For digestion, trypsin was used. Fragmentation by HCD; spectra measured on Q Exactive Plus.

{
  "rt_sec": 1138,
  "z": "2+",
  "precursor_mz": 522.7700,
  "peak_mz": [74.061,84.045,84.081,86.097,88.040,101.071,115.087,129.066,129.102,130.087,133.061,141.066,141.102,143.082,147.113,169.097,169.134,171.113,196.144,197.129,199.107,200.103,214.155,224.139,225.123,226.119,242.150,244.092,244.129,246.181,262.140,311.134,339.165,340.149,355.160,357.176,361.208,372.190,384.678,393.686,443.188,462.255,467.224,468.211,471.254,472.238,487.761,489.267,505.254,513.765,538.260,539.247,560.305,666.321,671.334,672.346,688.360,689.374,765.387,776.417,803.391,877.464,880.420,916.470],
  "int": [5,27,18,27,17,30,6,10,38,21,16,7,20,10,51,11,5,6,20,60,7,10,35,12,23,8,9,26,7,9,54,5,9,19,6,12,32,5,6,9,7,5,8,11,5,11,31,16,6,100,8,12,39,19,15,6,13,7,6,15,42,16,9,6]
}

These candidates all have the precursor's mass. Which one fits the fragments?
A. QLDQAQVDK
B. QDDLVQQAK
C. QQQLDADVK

Candidate A. Series b and y, matched ions: 10 for A, 3 for B and 4 for C.

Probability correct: 99%
Assigned peaks: {"immonium Q-NH3": 84.045, "immonium K-NH3": 84.081, "immonium L/I": 86.097, "immonium D": 88.040, "a1": 101.071, "y1-H2O": 129.102, "y1-NH3": 130.087, "y1": 147.113, "internal QA": 200.103, "a2": 214.155, "b2-H2O": 224.139, "b2-NH3": 225.123, "b2": 242.150, "internal DQ": 244.092, "y2-H2O": 244.129, "y2": 262.140, "b3-H2O": 339.165, "b3-NH3": 340.149, "b3": 357.176, "y3": 361.208, "y7-NH3²⁺": 393.686, "internal DQAQ": 443.188, "b4-H2O": 467.224, "b4-NH3": 468.211, "y4-H2O": 471.254, "y4-NH3": 472.238, "y4": 489.267, "prec-H2O²⁺": 513.765, "b5-H2O": 538.260, "b5-NH3": 539.247, "y5": 560.305, "b6-H2O": 666.321, "y6-NH3": 671.334, "y6": 688.360, "b7-H2O": 765.387, "y7": 803.391, "b8-H2O": 880.420, "y8": 916.470}